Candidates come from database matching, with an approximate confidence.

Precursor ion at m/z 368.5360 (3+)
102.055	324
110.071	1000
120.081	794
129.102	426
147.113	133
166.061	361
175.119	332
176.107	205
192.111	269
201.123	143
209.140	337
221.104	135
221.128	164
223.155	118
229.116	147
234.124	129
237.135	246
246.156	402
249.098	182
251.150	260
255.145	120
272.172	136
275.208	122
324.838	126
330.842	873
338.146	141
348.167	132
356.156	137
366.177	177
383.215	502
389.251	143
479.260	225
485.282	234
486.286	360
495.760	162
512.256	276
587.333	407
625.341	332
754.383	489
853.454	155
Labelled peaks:
175.119 → y1 +R
246.156 → y2 +A
383.215 → y3 +H
192.111 → y3++
512.256 → y4 +E
625.341 → y5 +L
754.383 → y6 +E
853.454 → y7 +V
495.760 → y8++ +H
330.842 → y8+++
251.150 → b2 +IH
479.260 → b4 +VE
223.155 → a2
338.146 → internal EHA
348.167 → internal HVE-H2O
366.177 → internal HVE
102.055 → imm E
110.071 → imm H
Potential peptides: {"IHVELEHAR": "high, 99%"}
Modifications: none; Calculated monoisotopic mass: 1102.5883 Da; Mass error: -2.0 ppm; Bonds covered: 8 of 8; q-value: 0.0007; Precursor neutral mass: 1102.586 Da; Order taken from the database: none

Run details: Experimental condition: organism: Blastocrithidia nonstop; strain: p57; material: cells; extract: tryptic peptides (FASP). The sample was digested using trypsin. Fragment spectra were generated by HCD and measured on LTQ Orbitrap Elite.